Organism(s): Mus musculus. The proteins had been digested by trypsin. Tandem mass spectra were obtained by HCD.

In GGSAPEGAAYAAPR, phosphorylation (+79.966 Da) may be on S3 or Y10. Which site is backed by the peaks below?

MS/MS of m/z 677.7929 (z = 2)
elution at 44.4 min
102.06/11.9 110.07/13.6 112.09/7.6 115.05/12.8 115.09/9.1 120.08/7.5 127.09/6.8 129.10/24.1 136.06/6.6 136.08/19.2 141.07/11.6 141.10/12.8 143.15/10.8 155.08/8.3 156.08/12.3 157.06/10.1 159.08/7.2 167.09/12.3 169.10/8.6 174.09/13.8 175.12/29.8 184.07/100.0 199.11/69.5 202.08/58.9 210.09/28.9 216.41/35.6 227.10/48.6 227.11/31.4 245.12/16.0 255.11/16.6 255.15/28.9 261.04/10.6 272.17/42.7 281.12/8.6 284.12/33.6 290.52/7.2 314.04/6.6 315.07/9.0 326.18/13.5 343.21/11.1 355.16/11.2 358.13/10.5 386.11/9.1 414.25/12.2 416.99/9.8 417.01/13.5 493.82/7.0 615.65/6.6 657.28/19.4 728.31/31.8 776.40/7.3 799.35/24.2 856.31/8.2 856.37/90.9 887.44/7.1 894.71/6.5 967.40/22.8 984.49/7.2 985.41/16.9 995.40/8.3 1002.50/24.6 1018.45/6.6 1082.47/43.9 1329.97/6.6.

Y10, not S3, is consistent with b3 at 202.08, y8 at 856.37 and y10 at 1082.47. Modified at Y10: GGSAPEGAAY(ph)AAPR.

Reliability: 0.99
Fragment matches: [(102.06, "imm. E"), (112.09, "imm. R-NH3"), (115.05, "b2"), (136.08, "imm. Y"), (141.07, "internal SA-H2O"), (141.10, "internal AP-CO"), (159.08, "internal SA"), (169.10, "internal AP"), (174.09, "a3"), (175.12, "y1"), (184.07, "b3-H2O"), (199.11, "internal PE-CO"), (202.08, "b3"), (227.10, "internal PE"), (255.11, "b4-H2O"), (255.15, "y2-NH3"), (272.17, "y2"), (284.12, "internal PEG"), (315.07, "internal AY(ph)"), (326.18, "y3-NH3"), (343.21, "y3"), (355.16, "internal APEG"), (386.11, "internal AAY(ph)"), (414.25, "y4"), (657.28, "y5"), (728.31, "y6"), (799.35, "y7"), (856.37, "y8"), (967.40, "y9-H2O"), (985.41, "y9"), (1082.47, "y10")]